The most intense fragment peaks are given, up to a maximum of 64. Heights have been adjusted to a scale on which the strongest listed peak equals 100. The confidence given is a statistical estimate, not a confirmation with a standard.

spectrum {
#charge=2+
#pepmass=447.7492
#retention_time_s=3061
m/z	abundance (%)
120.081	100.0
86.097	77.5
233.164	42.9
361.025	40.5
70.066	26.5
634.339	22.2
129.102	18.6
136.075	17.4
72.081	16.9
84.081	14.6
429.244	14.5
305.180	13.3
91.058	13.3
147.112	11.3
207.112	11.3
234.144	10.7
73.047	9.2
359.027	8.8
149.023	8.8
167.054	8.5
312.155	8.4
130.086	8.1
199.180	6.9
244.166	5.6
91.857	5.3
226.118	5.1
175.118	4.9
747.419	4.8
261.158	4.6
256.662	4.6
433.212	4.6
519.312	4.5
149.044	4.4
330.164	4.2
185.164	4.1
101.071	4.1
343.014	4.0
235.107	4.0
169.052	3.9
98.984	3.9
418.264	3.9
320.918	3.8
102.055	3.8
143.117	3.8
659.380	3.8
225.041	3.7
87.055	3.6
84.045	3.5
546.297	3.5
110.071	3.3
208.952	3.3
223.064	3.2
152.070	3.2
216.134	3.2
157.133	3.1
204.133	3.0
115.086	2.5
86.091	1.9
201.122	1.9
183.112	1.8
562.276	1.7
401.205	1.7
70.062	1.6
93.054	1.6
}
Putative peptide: FLDTIASK
Confidence in the match: 99%
Modified residues: none; Elemental formula: C41H67N9O13; Monoisotopic mass: 893.4858 Da; Error: -2.2 ppm; Share of listed intensity explained: 54%; Bonds covered: 7 of 7; Source protein: COMPASS component SWD2 (SWD2, P36104); Residues: 61-68; Organism: Saccharomyces cerevisiae; Neutral mass: 893.484 Da
Ion assignments: 147.11 [y1], 234.14 [y2], 305.18 [y3], 418.26 [y4], 519.31 [y5], 634.34 [y6], 747.42 [y7], 261.16 [b2], 129.10 [y1-H2O], 130.09 [y1-NH3], 216.13 [y2-H2O], 201.12 [y4-NH3^2+], 233.16 [a2], 312.16 [int LDT-H2O], 330.16 [int LDT], 401.21 [int DTIA], 84.08 [immonium K-NH3], 86.10 [immonium L/I], 120.08 [immonium F]

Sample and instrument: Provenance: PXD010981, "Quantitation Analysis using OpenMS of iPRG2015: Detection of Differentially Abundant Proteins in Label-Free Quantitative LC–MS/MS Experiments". In terms of species, the sample is from Saccharomyces cerevisiae. Sample details: strain: S288c (ATCC 204508); material: tryptic digest of whole cells with spiked-in protein digests; spike-in mixture: sample 1. Protein cleavage by trypsin. Recorded with HCD fragmentation (instrument: Q Exactive).